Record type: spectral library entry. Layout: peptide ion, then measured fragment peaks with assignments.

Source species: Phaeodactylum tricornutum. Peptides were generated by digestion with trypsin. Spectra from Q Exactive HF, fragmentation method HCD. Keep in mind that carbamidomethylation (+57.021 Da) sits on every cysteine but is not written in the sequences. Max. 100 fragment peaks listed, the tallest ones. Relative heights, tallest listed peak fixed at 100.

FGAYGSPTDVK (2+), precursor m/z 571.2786
pk 101.071 5.0
pk 102.055 15.4
pk 110.072 22.6
pk 113.071 4.9
pk 116.070 4.9
pk 118.571 2.9
pk 120.081 100.0 "imm(F)"
pk 121.066 2.9
pk 126.046 3.2
pk 127.087 6.9
pk 128.070 3.7
pk 128.107 15.0
pk 129.066 4.0
pk 129.102 71.5 "y1-H2O"
pk 130.086 27.5 "y1-NH3"
pk 135.175 3.0
pk 136.076 76.9 "imm(Y)"
pk 139.086 4.7
pk 141.102 4.4
pk 143.118 5.9
pk 147.113 44.2 "y1"
pk 155.081 19.1
pk 157.134 3.6
pk 158.093 3.6
pk 167.081 3.3
pk 169.097 6.2
pk 169.133 6.8
pk 171.112 13.8
pk 173.128 6.5
pk 175.119 39.7
pk 177.102 18.4 "a2"
pk 183.149 6.1
pk 185.092 15.2
pk 185.128 4.8
pk 185.165 4.5
pk 186.123 3.1
pk 187.144 20.3
pk 197.128 18.3
pk 199.069 3.2
pk 199.107 3.3
pk 200.140 3.2
pk 201.123 7.6
pk 205.097 59.2 "b2"
pk 207.112 16.9
pk 209.867 4.8
pk 211.144 12.9
pk 212.103 6.5
pk 213.087 12.0
pk 214.117 3.4
pk 215.139 13.9
pk 217.082 4.7
pk 218.149 7.5
pk 226.117 5.9
pk 240.134 4.6
pk 240.170 3.8
pk 244.165 16.5
pk 246.155 4.6
pk 246.181 16.5 "y2"
pk 252.097 18.3
pk 258.144 5.1
pk 268.165 12.2
pk 276.133 17.6 "b3"
pk 288.203 3.7
pk 294.183 3.4
pk 302.207 4.3
pk 314.135 17.0 "PTD internal"
pk 315.205 5.1
pk 341.144 4.1
pk 357.247 15.8
pk 358.208 21.4
pk 361.206 5.5 "y3"
pk 398.242 3.9
pk 408.223 3.7
pk 412.252 14.7
pk 413.199 4.2
pk 414.272 27.1
pk 414.695 13.1
pk 426.232 4.8
pk 473.229 4.1
pk 487.259 3.9
pk 511.248 3.9
pk 522.311 5.6
pk 541.280 3.9
pk 559.310 22.9 "y5"
pk 565.273 3.5
pk 566.257 3.9
pk 615.355 4.1
pk 623.344 3.8
pk 646.349 4.3 "y6"
pk 685.345 4.4 "y7-H2O"
pk 703.356 16.0 "y7"
pk 704.373 3.8
pk 730.444 5.5
pk 748.391 6.0
pk 845.463 12.9
pk 851.356 3.5
pk 862.418 3.7
pk 866.426 6.3 "y8"
pk 942.524 4.4
pk 1128.510 5.1
Confidence in the match: 99%

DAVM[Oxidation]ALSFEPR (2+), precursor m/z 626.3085
pk 101.071 13.9
pk 102.055 27.5 "imm(E)"
pk 110.071 5.2
pk 114.091 18.5
pk 120.081 52.5 "imm(F)"
pk 127.087 15.4
pk 129.102 58.1
pk 130.065 5.3
pk 130.086 19.2
pk 136.076 42.1
pk 143.118 14.9
pk 144.077 6.2
pk 147.113 36.1
pk 155.081 6.9
pk 157.097 44.3
pk 157.133 5.1
pk 158.092 5.5 "y1-NH3"
pk 159.076 25.3 "a2"
pk 159.092 12.0
pk 166.086 18.5
pk 169.134 26.3
pk 171.113 21.8
pk 171.149 5.7
pk 172.071 15.1
pk 173.128 26.3
pk 175.119 50.1 "y1"
pk 183.113 20.1
pk 185.091 32.4
pk 185.165 6.3
pk 187.071 40.0 "b2"
pk 187.144 12.4
pk 191.084 5.1
pk 197.128 20.1
pk 199.108 5.4
pk 200.103 15.9
pk 201.123 29.8
pk 213.069 19.9
pk 215.139 17.0
pk 219.080 6.9
pk 226.118 5.1
pk 229.092 11.1
pk 229.118 21.1
pk 234.144 24.3
pk 239.065 5.0
pk 240.133 12.6
pk 241.064 29.9
pk 242.150 12.3
pk 247.110 11.9
pk 254.149 6.9
pk 255.111 30.5
pk 255.142 31.2 "y2-NH3"
pk 258.146 15.1 "a3"
pk 261.159 5.3
pk 262.140 18.5
pk 268.164 6.3
pk 272.171 100.0 "y2"
pk 273.120 6.9
pk 274.120 5.2
pk 284.160 15.1
pk 286.140 33.3 "b3"
pk 288.202 6.8
pk 302.201 8.0
pk 312.155 5.9
pk 323.141 5.0
pk 325.158 5.4
pk 326.172 6.0
pk 332.163 6.1 "M[Oxidation]AL internal"
pk 355.199 5.8
pk 363.169 6.0
pk 369.176 6.6 "b4-CH4SO"
pk 370.107 33.9
pk 375.170 5.3
pk 375.220 10.0
pk 392.182 12.3
pk 401.211 7.1 "y3"
pk 417.223 11.3
pk 420.222 14.0
pk 440.218 5.8
pk 441.184 20.2
pk 445.195 6.2
pk 490.249 14.4
pk 507.259 21.2
pk 508.279 6.2
pk 548.278 5.5 "y4"
pk 594.296 23.0
pk 603.336 5.9
pk 623.317 5.9
pk 635.314 51.1 "y5"
pk 637.305 6.3
pk 700.397 10.4
pk 736.395 5.7
pk 748.403 32.2 "y6"
pk 749.389 25.3
pk 819.439 52.6 "y7"
pk 864.409 25.7
pk 902.474 38.1 "y8-CH4SO"
pk 965.484 6.0
pk 966.480 19.9 "y8"
pk 977.486 13.8
pk 985.489 6.4
Confidence in the match: 99%

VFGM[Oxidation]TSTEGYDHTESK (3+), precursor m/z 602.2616
pk 102.055 4.3 "imm(E)"
pk 103.055 2.3
pk 110.072 8.9 "imm(H)"
pk 113.071 4.1
pk 116.071 1.9
pk 120.081 100.0 "imm(F)"
pk 124.039 17.2
pk 127.087 1.2
pk 129.102 11.4 "y1-H2O"
pk 130.086 5.7 "y1-NH3"
pk 136.076 10.0 "imm(Y)"
pk 141.066 4.1
pk 143.081 2.5
pk 147.112 8.9 "y1"
pk 159.077 1.3
pk 161.092 2.0 "TS-CO internal"
pk 169.097 1.5
pk 171.077 5.4 "TS-H2O internal"
pk 175.119 2.6
pk 177.102 1.6 "FG-CO internal"
pk 185.092 1.7
pk 188.038 7.5
pk 189.087 1.8 "TS internal"
pk 203.103 2.0 "TE-CO internal"
pk 205.064 14.9 "GM[Oxidation] internal"
pk 205.097 5.8 "FG internal"
pk 209.772 1.8
pk 213.087 1.2 "TE-H2O internal"
pk 216.134 4.7 "y2-H2O"
pk 219.149 39.6 "a2"
pk 224.103 1.3
pk 231.099 1.6 "TE internal"
pk 234.145 17.4 "y2"
pk 237.134 4.5
pk 239.114 2.0 "HT internal"
pk 240.099 1.3
pk 242.114 4.6
pk 247.143 8.5 "b2"
pk 249.092 2.2
pk 253.092 2.2 "DH internal"
pk 272.125 1.2
pk 276.166 2.4 "a3"
pk 288.100 1.7 "GM[Oxidation]T-H2O internal"
pk 300.123 1.3
pk 301.152 1.2 "y5^2"
pk 302.203 1.6
pk 304.164 7.7 "b3"
pk 306.111 6.7 "GM[Oxidation]T internal"
pk 311.137 1.3
pk 329.194 5.9
pk 345.177 2.4 "y3-H2O"
pk 352.133 1.1 "FGM[Oxidation] internal"
pk 363.185 3.6 "y3"
pk 368.155 1.7 "HTE internal"
pk 375.136 1.3
pk 394.172 1.0
pk 433.921 1.1
pk 455.186 1.2 "HTES internal"
pk 464.235 8.4 "y4"
pk 468.712 1.2 "y8^2"
pk 473.184 1.5
pk 524.214 1.3 "y9-H2O^2"
pk 542.233 1.2
pk 574.221 1.1
pk 583.284 7.0 "y5-H2O"
pk 584.307 1.2
pk 627.272 1.3 "y11^2"
pk 685.256 1.9
pk 703.270 4.5
pk 716.313 7.1 "y6"
pk 747.821 1.9
pk 763.319 1.4
pk 790.296 1.4
pk 832.318 1.4
pk 863.341 1.2
pk 879.378 1.4 "y7"
pk 880.386 1.5 "y7 iso1"
pk 891.348 1.9
pk 918.392 2.0 "y8-H2O"
pk 936.399 16.2 "y8"
pk 943.474 1.4
pk 1047.438 4.2 "y9-H2O"
pk 1065.446 5.4 "y9"
pk 1166.495 7.9 "y10"
pk 1235.498 1.9 "y11-H2O"
pk 1253.531 7.5 "y11"
pk 1354.568 2.2 "y12"
pk 1495.078 1.2
Confidence in the match: 99%

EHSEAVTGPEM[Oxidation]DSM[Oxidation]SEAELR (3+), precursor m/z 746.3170
pk 101.071 3.1
pk 102.055 2.4 "a1"
pk 110.071 13.0 "imm(H)"
pk 120.081 8.5
pk 129.102 8.0
pk 130.086 2.7
pk 136.076 2.5
pk 147.113 11.8
pk 155.082 6.5
pk 157.135 2.9
pk 158.093 2.6 "y1-NH3"
pk 171.078 2.5
pk 175.119 30.9 "y1"
pk 185.129 2.6
pk 195.076 2.5
pk 199.072 2.9
pk 199.108 8.2
pk 201.123 2.8
pk 210.132 2.7
pk 211.145 2.9
pk 221.104 2.9
pk 226.083 3.0
pk 227.103 22.8
pk 233.129 7.2
pk 233.164 2.6
pk 249.098 10.0 "b2-H2O"
pk 253.095 3.9
pk 261.123 16.5
pk 267.109 13.3 "b2"
pk 276.162 4.2
pk 284.125 2.5 "GPE internal"
pk 288.119 4.2 "SEA internal"
pk 288.203 13.8 "y2"
pk 302.184 2.9
pk 310.139 4.2
pk 336.132 4.0 "b3-H2O"
pk 355.197 9.3 "VTGP internal"
pk 373.209 100.0
pk 377.215 3.8
pk 398.217 6.7
pk 465.169 7.0 "b4-H2O"
pk 469.687 3.6
pk 483.187 2.6 "b4"
pk 486.290 8.8
pk 488.281 11.4 "y4"
pk 489.164 2.6 "PEM[Oxidation]D internal"
pk 491.702 8.0
pk 500.213 9.1
pk 508.727 3.1
pk 513.247 4.0
pk 536.211 9.9 "b5-H2O"
pk 554.219 13.3 "b5"
pk 555.726 2.5
pk 564.242 8.5
pk 583.344 9.3
pk 599.761 3.1
pk 600.276 2.5
pk 601.240 7.5
pk 617.325 3.2 "y5"
pk 618.264 43.0
pk 642.286 2.7
pk 653.288 11.3 "b6"
pk 686.343 3.7 "y6-H2O"
pk 704.357 17.0 "y6"
pk 728.385 9.6
pk 729.372 14.1
pk 736.329 4.0 "b7-H2O"
pk 754.330 2.9 "b7"
pk 771.336 8.6
pk 787.392 7.1 "y7-CH4SO"
pk 788.332 18.5
pk 793.346 3.0 "b8-H2O"
pk 811.364 7.9 "b8"
pk 829.384 7.4
pk 844.453 2.6
pk 852.335 8.8
pk 859.372 24.1
pk 867.346 2.7
pk 874.426 11.6 "y8-CH4SO"
pk 885.371 12.5
pk 923.374 16.4
pk 938.394 3.1
pk 939.414 2.7
pk 971.447 2.4
pk 972.457 15.0
pk 989.453 6.8 "y9-CH4SO"
pk 999.420 2.9
pk 1000.408 2.4
pk 1036.456 7.9
pk 1043.491 7.5
pk 1053.458 7.3 "y9"
pk 1054.475 4.0
pk 1072.505 2.8
pk 1110.472 2.4
pk 1127.478 2.7
pk 1136.495 2.6 "y10-CH4SO"
pk 1182.488 2.7 "y10-H2O"
pk 1183.485 3.2 "y10-H2O iso1"
pk 1198.506 8.9
pk 1200.505 3.6
Confidence in the match: 99%